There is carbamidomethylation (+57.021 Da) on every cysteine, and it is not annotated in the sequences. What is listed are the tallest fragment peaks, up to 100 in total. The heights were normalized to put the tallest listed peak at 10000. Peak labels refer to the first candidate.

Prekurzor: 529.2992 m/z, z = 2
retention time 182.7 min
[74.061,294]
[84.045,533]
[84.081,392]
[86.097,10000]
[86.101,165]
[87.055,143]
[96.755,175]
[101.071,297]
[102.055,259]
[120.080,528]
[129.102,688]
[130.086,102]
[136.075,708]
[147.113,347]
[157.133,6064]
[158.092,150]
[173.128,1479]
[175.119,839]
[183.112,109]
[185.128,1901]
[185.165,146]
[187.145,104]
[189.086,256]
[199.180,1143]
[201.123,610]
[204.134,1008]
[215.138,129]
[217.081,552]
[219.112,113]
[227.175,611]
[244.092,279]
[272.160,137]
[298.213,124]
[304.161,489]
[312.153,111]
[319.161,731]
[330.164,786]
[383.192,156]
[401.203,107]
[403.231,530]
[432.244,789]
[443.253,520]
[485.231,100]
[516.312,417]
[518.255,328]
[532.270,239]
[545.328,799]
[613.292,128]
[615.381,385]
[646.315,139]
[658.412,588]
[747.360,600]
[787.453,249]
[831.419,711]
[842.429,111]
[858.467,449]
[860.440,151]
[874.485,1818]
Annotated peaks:
| m/z | ion |
|---|---|
| 84.045 | immonium E-18 |
| 86.097 | immonium L/I |
| 102.055 | immonium E |
| 158.092 | y1-17 |
| 175.119 | y1 |
| 199.180 | a2 |
| 227.175 | b2 |
| 298.213 | b3 |
| 304.161 | y2 |
| 532.270 | y4 |
| 831.419 | y7 |
Top hit: IIALDIDER, 0.99
PTMs: none | Chemical formula: C46H80N12O16 | Mass error: +2.2 ppm | Residues the ladder does not order: L4-D5, I6-D7
Another precursor seems to contribute: AISELILDGK, charge 2, m/z 529.81; its peaks: y1 147.113, b2 185.128, y2 204.134, b3 272.160, y3 319.161, b4 401.203, y4 432.244, y5 545.328, y6 658.412, y7 787.453, y8 874.485

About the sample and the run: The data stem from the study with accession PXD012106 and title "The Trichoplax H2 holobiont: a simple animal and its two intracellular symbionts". The sample under study is from Trichoplax sp. H2. Sample details: material: whole animals. Cleavage enzyme: trypsin. Spectra were acquired by HCD fragmentation; the instrument was Q Exactive.